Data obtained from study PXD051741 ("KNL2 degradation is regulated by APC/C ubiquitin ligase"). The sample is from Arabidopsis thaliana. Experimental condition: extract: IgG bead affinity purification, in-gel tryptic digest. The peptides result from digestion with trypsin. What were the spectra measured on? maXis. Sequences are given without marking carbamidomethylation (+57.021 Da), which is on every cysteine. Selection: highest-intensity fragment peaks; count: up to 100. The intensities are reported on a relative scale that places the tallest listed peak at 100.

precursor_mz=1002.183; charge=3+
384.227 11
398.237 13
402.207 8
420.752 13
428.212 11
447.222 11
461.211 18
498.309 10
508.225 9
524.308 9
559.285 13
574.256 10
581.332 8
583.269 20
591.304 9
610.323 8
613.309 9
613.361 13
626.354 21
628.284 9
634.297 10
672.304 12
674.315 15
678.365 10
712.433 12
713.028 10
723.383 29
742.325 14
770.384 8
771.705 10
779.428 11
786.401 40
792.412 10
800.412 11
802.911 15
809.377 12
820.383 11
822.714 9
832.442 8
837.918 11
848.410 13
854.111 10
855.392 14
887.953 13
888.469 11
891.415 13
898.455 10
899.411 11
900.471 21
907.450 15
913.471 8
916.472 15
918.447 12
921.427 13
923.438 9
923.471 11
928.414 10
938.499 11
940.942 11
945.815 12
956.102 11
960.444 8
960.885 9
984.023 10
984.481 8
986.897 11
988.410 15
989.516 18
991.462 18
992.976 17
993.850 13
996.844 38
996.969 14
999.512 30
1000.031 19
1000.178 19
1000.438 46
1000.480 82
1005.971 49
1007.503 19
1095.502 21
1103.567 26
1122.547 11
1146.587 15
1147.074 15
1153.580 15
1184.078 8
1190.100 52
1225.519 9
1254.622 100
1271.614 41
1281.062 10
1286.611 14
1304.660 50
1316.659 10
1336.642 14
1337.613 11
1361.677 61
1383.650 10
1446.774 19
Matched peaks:
398.237 → b4
613.361 → y5-H2O
626.354 → b6
723.383 → y12++
800.412 → b8
887.953 → y15++
1000.031 → y17-H2O++
1146.587 → y20++
1190.100 → y21++
1254.622 → y22++
Candidate: GLINVESSSTIESELPENFIVDIQDKK
How sure: strong, 90%
Mods: none; Molecular formula: C131H214N32O48; Monoisotopic mass: 3003.5288 Da; Matched intensity: 17%; Bond coverage: 7 of 26; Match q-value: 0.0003; Residues the ladder does not order: G1-N4, S9-E12, S13-L15, P16-K27